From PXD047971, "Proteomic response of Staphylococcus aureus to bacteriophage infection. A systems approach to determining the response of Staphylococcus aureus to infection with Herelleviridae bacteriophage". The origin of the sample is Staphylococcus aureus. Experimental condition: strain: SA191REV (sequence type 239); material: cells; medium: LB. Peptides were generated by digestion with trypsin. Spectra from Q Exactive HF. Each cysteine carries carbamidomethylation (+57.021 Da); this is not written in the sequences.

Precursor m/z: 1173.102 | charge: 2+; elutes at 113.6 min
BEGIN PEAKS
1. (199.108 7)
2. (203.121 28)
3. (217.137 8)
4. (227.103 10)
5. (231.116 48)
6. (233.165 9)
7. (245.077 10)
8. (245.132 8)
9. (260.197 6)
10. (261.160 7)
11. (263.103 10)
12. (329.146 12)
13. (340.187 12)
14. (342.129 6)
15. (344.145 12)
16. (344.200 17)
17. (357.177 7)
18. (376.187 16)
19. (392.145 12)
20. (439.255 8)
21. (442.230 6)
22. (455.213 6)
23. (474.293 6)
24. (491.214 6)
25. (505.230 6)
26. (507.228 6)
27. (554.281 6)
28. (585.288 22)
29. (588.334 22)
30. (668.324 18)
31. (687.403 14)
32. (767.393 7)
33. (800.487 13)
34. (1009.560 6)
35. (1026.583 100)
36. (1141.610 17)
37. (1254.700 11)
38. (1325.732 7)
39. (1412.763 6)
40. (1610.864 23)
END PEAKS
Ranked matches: {"VMLFDEPTSALDPELVNDVLK": 0.99}
PTMs: none
Elemental formula: C105H169N23O35S
Calculated monoisotopic mass: 2344.1872 Da
Bonds covered: 13 of 20
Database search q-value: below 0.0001
Observed mass: 2344.189 Da
Peak labels: y2 260.197, y4 474.293, y5 588.334, y6 687.403, y7 800.487, y9 1026.583, y10 1141.610, y11 1254.700, y12 1325.732, y13 1412.763, y15 1610.864, b2 231.116, b3 344.200, y9-NH3 1009.560, a2 203.121, int(PT) 199.108, int(ML-CO) 217.137, int(EP) 227.103, int(LF-CO) 233.165, int(DE) 245.077, int(ML) 245.132, int(LF) 261.160, int(FD) 263.103, int(VND) 329.146, int(PEL) 340.187, int(DEP) 342.129, int(PTSA) 357.177, int(LFD) 376.187, int(FDE) 392.145, int(PELV) 439.255, int(LVND) 442.230, int(LDPE) 455.213, int(LFDE) 505.230, int(MLFD) 507.228, int(PTSALD) 585.288, int(PELVND) 668.324